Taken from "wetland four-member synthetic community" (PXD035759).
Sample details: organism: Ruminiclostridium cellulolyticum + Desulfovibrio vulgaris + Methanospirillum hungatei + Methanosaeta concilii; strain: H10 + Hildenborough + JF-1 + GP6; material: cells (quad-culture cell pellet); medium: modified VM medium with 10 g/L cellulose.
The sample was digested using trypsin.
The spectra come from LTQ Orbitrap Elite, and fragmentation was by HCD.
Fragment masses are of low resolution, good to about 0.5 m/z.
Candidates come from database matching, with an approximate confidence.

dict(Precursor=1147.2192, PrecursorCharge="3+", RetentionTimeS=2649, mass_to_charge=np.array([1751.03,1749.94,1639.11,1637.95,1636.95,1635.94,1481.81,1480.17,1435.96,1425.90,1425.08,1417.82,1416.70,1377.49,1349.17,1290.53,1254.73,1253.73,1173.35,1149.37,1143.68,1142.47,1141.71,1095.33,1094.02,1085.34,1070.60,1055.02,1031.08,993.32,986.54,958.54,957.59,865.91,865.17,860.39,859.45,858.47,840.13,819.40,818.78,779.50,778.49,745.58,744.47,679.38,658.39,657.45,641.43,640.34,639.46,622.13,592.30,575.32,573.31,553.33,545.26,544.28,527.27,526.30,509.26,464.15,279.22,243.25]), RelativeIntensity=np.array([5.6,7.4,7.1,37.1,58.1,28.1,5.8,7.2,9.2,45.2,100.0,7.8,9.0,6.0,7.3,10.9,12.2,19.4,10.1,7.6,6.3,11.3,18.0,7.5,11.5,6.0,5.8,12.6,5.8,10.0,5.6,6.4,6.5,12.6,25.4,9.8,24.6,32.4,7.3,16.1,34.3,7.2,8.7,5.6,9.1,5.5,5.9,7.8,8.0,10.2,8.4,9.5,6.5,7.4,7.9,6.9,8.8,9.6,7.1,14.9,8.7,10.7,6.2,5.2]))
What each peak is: {"y7": 744.47, "y12": 1253.73, "y13": 1416.70, "y16 2+": 865.17, "y18 2+": 986.54, "y21 2+": 1173.35, "y23 2+": 1290.53, "y26 2+": 1425.08, "y28 3+": 1031.08, "b2": 279.22, "b4": 464.15, "b5": 592.30, "b10": 1095.33, "b19 2+": 1094.02, "b5-NH3": 575.32, "y7 isotope": 745.58, "y12 isotope": 1254.73, "y13 isotope": 1417.82}
Candidates:
* YDANKPATYAPEFQDPSKYPSPLDTSQPVGR (prob. 90%)
Elemental formula: C154H227N39O51 | Theoretical neutral mass: 3438.6368 Da | Precursor mass error: -0.3 ppm | Intensity explained: 31% | Bonds covered: 11 of 30 | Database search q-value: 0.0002 | Source protein: Endoglucanase F (celCCF, P37698) | Residues: 132-162 | Taxon: Ruminiclostridium cellulolyticum | Observed mass: 3438.636 Da